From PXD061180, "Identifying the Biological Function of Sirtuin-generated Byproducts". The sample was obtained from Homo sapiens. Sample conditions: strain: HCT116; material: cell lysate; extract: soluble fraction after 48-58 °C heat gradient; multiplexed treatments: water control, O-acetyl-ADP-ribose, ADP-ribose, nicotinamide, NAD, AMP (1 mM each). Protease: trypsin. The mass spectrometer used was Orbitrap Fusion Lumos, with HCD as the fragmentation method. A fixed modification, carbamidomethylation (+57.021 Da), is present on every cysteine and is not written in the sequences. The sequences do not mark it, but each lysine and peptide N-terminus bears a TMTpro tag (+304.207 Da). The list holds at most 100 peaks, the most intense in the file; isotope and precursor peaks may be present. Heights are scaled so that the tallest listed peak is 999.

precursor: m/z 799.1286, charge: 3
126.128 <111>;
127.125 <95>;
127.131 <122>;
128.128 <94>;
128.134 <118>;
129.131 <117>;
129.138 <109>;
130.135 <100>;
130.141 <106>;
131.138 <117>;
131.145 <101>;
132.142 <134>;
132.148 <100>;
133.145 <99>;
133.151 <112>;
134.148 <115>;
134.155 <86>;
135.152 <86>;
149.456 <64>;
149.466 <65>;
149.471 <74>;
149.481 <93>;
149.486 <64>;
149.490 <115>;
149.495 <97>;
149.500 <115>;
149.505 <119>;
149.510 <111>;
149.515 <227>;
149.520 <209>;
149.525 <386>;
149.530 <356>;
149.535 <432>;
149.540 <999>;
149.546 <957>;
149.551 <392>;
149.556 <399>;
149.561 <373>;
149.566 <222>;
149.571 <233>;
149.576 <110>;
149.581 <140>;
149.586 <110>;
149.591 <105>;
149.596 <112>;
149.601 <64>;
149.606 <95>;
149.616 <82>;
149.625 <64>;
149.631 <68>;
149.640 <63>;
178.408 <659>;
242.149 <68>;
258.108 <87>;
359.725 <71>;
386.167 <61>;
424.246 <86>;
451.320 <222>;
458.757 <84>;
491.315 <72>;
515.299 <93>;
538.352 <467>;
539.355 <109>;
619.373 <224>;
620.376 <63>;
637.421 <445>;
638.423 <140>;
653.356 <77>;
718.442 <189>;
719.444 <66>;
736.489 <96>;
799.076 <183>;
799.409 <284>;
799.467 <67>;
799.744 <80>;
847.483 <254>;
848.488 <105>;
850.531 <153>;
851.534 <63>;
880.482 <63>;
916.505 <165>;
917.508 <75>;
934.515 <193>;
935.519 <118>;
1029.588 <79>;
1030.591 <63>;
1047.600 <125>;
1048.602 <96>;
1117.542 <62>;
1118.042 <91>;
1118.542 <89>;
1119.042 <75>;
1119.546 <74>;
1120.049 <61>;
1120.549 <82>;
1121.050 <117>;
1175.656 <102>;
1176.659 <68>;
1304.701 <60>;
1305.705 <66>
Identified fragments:
| m/z | ion |
|---|---|
| 451.32 | y1 +K |
| 538.35 | y2 +S |
| 637.42 | y3 +V |
| 736.49 | y4 +V |
| 850.53 | y5 +N |
| 491.32 | b2 +SV |
| 619.37 | b3 +Q |
| 718.44 | b4 +V |
| 847.48 | b5 +E |
| 934.52 | b6 +S |
| 1047.60 | b7 +L |
| 1175.66 | b8 +Q |
| 1304.70 | b9 +E |
| 916.51 | b6-H2O |
| 1029.59 | b7-H2O |
| 386.17 | int(QEQ) |
| 126.13 | reporter ion |
| 127.13 | reporter ion |
| 127.13 | reporter ion |
| 128.13 | reporter ion |
| 128.13 | reporter ion |
| 129.13 | reporter ion |
| 129.14 | reporter ion |
| 130.14 | reporter ion |
| 130.14 | reporter ion |
| 131.14 | reporter ion |
| 131.15 | reporter ion |
| 132.14 | reporter ion |
| 132.15 | reporter ion |
| 133.15 | reporter ion |
| 133.15 | reporter ion |
| 134.15 | reporter ion |
| 134.16 | reporter ion |
| 135.15 | reporter ion |
| 539.36 | y2 isotope |
| 620.38 | b3 isotope |
| 638.42 | y3 isotope |
| 719.44 | b4 isotope |
| 848.49 | b5 isotope |
| 851.53 | y5 isotope |
| 917.51 | b6-H2O isotope |
| 935.52 | b6 isotope |
| 1030.59 | b7-H2O isotope |
| 1048.60 | b7 isotope |
| 1176.66 | b8 isotope |
| 1305.71 | b9 isotope |
Shortlist:
- SVQVESLQEQLNVVSK [99%]
Mods: only the fixed ones; Theoretical neutral mass: 2394.3615 Da; Mass error: +1.0 ppm; Share of listed intensity explained: 38%; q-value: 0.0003; Protein: Thyroid receptor-interacting protein 11 (TRIP11, Q15643); Protein positions: 1635-1650; Protein's organism: Homo sapiens; Neutral mass: 2394.364 Da; Specificity: one end was not made by the enzyme; Order not fixed by the main ion series: S1-V2, Q10-L11